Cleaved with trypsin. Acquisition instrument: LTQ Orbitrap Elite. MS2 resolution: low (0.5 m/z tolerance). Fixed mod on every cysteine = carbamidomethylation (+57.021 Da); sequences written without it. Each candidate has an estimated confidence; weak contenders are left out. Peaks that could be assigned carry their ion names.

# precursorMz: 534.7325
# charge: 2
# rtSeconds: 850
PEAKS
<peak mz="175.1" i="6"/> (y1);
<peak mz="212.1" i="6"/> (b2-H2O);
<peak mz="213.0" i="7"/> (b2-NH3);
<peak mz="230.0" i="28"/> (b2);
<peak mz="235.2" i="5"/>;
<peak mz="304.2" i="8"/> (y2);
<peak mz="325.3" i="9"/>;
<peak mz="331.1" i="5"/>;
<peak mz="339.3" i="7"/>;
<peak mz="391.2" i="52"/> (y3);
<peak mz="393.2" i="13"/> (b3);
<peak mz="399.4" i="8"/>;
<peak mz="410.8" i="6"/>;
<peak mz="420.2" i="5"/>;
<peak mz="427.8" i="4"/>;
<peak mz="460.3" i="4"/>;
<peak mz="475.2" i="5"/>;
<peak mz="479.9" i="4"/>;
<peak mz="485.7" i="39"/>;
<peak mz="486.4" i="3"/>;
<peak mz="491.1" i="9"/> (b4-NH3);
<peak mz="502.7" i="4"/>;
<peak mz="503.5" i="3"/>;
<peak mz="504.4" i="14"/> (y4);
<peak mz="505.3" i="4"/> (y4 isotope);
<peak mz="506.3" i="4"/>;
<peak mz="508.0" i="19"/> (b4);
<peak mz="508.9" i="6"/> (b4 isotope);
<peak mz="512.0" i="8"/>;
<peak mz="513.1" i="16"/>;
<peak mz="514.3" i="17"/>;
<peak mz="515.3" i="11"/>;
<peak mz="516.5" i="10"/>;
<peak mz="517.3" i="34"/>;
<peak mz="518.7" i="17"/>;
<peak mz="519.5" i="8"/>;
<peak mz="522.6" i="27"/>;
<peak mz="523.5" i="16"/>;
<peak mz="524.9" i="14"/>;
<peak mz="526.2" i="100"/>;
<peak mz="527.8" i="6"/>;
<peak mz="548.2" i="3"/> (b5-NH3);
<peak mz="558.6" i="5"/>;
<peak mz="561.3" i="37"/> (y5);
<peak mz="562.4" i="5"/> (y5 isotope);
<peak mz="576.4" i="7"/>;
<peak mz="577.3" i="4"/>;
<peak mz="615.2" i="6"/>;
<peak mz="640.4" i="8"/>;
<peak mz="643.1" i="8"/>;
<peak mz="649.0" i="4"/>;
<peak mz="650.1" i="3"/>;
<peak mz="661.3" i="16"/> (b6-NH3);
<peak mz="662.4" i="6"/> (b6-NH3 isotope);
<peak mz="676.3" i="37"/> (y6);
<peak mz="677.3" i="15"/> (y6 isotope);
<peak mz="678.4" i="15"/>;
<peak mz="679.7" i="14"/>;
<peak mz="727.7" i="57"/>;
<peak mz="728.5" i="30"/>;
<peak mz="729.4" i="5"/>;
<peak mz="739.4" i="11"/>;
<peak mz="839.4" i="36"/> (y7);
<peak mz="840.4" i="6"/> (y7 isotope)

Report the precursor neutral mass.
Using (m/z − 1.00728) × 2, the mass is 1067.450 Da.

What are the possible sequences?
DNYDGLSER - almost certain, 99%

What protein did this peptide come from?
Aminotransferase class I/classII large domain-containing protein (Tb10.70.4120, Q38BR5), residues 121 to 129.

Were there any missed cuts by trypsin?
No, none.

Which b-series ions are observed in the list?
b2, b3 and b4.

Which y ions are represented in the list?
y1, y2, y3, y4, y5, y6 and y7.